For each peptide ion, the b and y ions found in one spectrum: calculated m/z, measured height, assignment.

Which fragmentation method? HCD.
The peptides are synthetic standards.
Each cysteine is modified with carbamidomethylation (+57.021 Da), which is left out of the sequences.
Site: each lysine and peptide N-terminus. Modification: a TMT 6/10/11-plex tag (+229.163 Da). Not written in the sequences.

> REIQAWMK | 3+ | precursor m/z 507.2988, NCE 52
193.639:74 b1++
258.161:68 b2++
314.703:18 b3++
376.276:100 y1
378.732:56 b4++
386.271:37 b1
414.250:5 b5++
507.316:68 y2
515.314:26 b2
628.398:31 b3
693.396:6 y3
756.457:23 b4
764.433:3 y4
827.494:6 b5

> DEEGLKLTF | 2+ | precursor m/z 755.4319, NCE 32
166.086:1 y1
267.134:3 y2
345.197:39 b1
474.240:29 b2
565.827:100 b6++
603.282:40 b3
622.369:84 b7++
660.304:22 b4
672.892:83 b8++
737.476:24 y4
773.388:32 b5
850.560:7 y5
907.581:32 y6
1036.624:17 y7
1130.646:3 b6
1165.667:23 y8

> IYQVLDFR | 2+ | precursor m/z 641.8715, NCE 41
175.119:22 y1
322.187:100 y2
343.254:20 b1
437.214:2 y3
506.318:14 b2
550.298:1 y4
634.376:25 b3
649.367:1 y5
733.445:10 b4
777.425:1 y6
846.529:2 b5
940.489:4 y7
961.556:8 b6

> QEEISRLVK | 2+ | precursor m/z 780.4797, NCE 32
358.229:51 b1
372.768:2 y4++
376.276:100 y1
472.826:25 y6++
475.344:23 y2
486.769:19 b6++
487.271:42 b2
537.348:50 y7++
588.428:29 y3
592.845:32 b8++
616.314:49 b3
729.398:20 b4
744.529:6 y4
816.430:8 b5
831.561:19 y5
944.645:30 y6
972.531:21 b6
1073.688:26 y7
1085.615:10 b7
1184.684:42 b8
1202.731:63 y8

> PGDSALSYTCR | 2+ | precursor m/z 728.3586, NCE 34
175.119:41 y1
327.223:1 b1
335.150:9 y2
384.244:7 b2
436.197:6 y3
499.271:100 b3
586.303:10 b4
599.261:5 y4
657.341:21 b5
686.293:8 y5
770.425:21 b6
799.377:5 y6
857.457:19 b7
870.414:6 y7
957.446:57 y8
1020.520:7 b8
1072.473:2 y9
1121.568:5 b9
1129.494:6 y10
1281.598:10 b10

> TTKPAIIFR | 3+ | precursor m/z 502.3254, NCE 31
175.119:44 y1
322.187:4 y2
331.218:6 b1
395.265:29 b3++
432.266:2 b2
435.271:4 y3
479.310:42 b5++
535.852:100 b6++
537.355:8 y7++
548.355:4 y4
587.879:17 y8++
592.394:83 b7++
619.393:2 y5
665.929:38 b8++
716.445:31 y6